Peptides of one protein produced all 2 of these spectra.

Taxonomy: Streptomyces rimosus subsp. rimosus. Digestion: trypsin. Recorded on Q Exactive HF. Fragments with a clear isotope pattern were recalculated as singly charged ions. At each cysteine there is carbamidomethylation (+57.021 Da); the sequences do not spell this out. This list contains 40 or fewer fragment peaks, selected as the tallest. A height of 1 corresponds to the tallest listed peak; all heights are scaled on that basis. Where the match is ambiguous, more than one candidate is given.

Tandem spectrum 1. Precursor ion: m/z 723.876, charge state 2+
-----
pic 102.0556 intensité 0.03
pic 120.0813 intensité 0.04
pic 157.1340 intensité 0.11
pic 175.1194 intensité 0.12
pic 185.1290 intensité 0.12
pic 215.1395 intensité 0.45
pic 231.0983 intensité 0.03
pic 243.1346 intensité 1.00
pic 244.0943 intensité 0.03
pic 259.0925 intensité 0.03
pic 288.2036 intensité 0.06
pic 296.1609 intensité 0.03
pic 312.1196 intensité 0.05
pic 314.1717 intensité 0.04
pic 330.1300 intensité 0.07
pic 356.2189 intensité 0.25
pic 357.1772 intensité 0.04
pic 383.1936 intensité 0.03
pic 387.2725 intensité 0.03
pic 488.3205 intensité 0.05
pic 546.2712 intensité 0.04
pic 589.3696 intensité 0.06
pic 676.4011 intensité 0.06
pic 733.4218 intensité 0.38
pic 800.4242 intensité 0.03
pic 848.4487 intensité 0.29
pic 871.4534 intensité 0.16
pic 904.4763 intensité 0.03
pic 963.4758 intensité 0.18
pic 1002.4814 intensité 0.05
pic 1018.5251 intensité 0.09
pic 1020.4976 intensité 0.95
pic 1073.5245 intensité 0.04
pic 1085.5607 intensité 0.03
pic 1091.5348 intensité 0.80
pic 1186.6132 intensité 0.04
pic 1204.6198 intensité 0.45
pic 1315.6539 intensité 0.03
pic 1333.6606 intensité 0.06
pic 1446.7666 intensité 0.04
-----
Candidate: IELAGDDGSTTVLR
Conf.: secure
Also possible: nothing close
Peaks accounted for: y(1) (175.12), y(2) (288.20), y(3) (387.27), y(4) (488.32), y(5) (589.37), y(6) (676.40), y(7) (733.42), y(8) (848.45), y(9) (963.48), y(10) (1020.50), y(11) (1091.53), y(11)(2+) (546.27), y(12) (1204.62), y(13) (1333.66), b(2) (243.13), b(3) (356.22), y(10)-H2O (1002.48), y(11)-H2O (1073.52), y(12)-H2O (1186.61), y(13)-H2O (1315.65), a(2) (215.14), internal-LA-CO (157.13), internal-LA (185.13), internal-AGD (244.09), internal-ELA-H2O (296.16), internal-ELA (314.17), internal-LAGD (357.18), imm. E (102.06)

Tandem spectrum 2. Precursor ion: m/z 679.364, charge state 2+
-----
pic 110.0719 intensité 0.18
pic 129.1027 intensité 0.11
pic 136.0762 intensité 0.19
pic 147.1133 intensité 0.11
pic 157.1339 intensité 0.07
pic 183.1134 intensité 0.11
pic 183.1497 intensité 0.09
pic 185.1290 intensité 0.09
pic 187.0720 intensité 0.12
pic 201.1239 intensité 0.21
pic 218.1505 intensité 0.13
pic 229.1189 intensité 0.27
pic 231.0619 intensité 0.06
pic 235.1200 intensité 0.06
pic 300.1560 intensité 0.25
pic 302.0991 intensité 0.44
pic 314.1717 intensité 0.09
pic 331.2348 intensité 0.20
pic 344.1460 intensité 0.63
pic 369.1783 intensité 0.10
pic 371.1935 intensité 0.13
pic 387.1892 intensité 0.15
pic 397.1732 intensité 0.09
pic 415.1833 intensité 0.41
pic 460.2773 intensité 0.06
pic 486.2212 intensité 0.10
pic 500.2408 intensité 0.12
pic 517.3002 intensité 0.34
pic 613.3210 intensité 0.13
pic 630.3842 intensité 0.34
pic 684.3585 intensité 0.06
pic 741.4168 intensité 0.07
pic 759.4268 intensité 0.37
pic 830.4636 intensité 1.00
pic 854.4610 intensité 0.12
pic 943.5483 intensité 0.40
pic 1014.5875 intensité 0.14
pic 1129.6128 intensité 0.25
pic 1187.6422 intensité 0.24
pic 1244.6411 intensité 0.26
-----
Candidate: IDDALAELGELAK
Conf.: secure
Also possible: nothing close
Peaks accounted for: y(1) (147.11), y(2) (218.15), y(3) (331.23), y(4) (460.28), y(5) (517.30), y(6) (630.38), y(7) (759.43), y(8) (830.46), y(9) (943.55), y(10) (1014.59), y(11) (1129.61), y(12) (1244.64), b(2) (229.12), b(3) (344.15), b(4) (415.18), y(1)-H2O (129.10), y(7)-H2O (741.42), b(4)-H2O (397.17), a(2) (201.12), a(4) (387.19), internal-AL-CO (157.13), internal-AL (185.13), internal-DA (187.07), internal-DD (231.06), internal-DAL (300.16), internal-DDA (302.10), internal-LAE (314.17), internal-DALA (371.19)

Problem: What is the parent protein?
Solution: Isocitrate dehydrogenase [NADP] (icd2, A0ABY3ZAJ5).

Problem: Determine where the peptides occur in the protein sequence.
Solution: IDDALAELGELAK (62-74), IELAGDDGSTTVLR (198-211).

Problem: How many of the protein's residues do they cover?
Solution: In residues: 27 of 740, or 4%.